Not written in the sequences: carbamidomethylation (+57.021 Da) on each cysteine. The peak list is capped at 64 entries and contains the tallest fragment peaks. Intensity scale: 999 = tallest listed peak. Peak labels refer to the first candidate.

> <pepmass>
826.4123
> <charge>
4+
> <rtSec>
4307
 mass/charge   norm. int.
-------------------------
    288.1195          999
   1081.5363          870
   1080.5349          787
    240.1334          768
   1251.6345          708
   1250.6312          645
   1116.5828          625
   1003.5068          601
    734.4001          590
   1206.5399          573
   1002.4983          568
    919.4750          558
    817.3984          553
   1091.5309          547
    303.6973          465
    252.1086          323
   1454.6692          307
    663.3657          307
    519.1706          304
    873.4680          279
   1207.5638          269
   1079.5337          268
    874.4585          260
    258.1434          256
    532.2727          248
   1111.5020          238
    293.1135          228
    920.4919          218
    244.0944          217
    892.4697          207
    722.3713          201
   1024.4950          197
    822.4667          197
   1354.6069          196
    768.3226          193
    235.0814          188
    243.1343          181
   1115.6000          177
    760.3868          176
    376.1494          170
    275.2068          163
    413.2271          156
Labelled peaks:
m/z 275.21: y2
m/z 663.37: y6
m/z 734.40: y7
m/z 919.48: y9
m/z 1091.53: y11
m/z 1206.54: y12
m/z 1454.67: y14
m/z 1111.50: y20++
m/z 258.14: b2
m/z 240.13: b2-H2O
m/z 822.47: b8-H2O
m/z 288.12: internal SAE
m/z 376.15: internal PYD
Leading candidate: EKGALELVIKPYDTYQTFDGDGQATSAEKK
Posterior probability: 90%
Alternatives: none
Modifications: none; Precursor error: -4.6 ppm; Explained intensity: 35%; Cleavages seen: 9 of 29; Source protein: Aminoacyltransferase FemA (IGS65_004445, A0AAX1K4X7); Protein's organism: Streptococcus mutans; Observed mass: 3301.620 Da

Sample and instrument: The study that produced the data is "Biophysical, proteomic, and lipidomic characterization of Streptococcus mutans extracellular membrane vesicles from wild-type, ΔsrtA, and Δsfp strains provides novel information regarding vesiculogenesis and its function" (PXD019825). The sample comes from Streptococcus mutans serotype C. Experimental condition: material: cytoplasmic membrane; medium: Terleckyj defined medium; genotype: srtA deletion. The protease used was trypsin. Instrument used: Q Exactive HF.